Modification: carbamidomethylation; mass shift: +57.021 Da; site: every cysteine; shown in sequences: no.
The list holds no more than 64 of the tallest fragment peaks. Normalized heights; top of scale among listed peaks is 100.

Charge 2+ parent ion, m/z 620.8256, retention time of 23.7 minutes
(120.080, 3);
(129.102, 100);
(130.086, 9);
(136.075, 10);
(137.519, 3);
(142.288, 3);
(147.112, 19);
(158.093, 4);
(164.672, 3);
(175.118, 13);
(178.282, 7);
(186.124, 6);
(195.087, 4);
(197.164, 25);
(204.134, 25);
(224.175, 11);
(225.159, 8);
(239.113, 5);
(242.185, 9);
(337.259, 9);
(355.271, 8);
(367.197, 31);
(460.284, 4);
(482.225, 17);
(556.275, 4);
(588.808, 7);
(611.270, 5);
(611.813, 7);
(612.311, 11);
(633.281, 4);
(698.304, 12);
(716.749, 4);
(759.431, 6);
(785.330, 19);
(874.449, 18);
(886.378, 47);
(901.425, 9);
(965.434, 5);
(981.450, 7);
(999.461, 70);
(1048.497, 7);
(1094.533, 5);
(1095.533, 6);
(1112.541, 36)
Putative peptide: KLLTSSEDYGK
Probability: 99%
Elemental formula: C54H89N13O20
Calculated monoisotopic mass: 1239.6347 Da
Share of listed intensity explained: 82%
Interpreted peaks: y1-H2O (129.102), y1-NH3 (130.086), imm Y (136.075), y1 (147.112), y2-H2O (186.124), y2 (204.134), b2-H2O (224.175), b2-NH3 (225.159), b2 (242.185), b3-H2O (337.259), b3 (355.271), y3 (367.197), y4 (482.225), y5 (611.270), precursor-H2O^2+ (611.813), precursor-NH3^2+ (612.311), y6 (698.304), b7 (759.431), y7 (785.330), b8 (874.449), y8 (886.378), y9-H2O (981.450), y9 (999.461), b10 (1094.533), b10 isotope (1095.533), y10 (1112.541)

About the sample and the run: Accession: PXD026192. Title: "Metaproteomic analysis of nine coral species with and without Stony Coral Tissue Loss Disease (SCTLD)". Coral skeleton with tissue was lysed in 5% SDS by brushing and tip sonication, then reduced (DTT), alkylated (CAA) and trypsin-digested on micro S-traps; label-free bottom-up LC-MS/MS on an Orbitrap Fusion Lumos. Sample conditions: organism: Meandrina meandrites; material: coral nubbin (tissue with skeleton). The digest was prepared with trypsin. Data acquired on Orbitrap Fusion Lumos.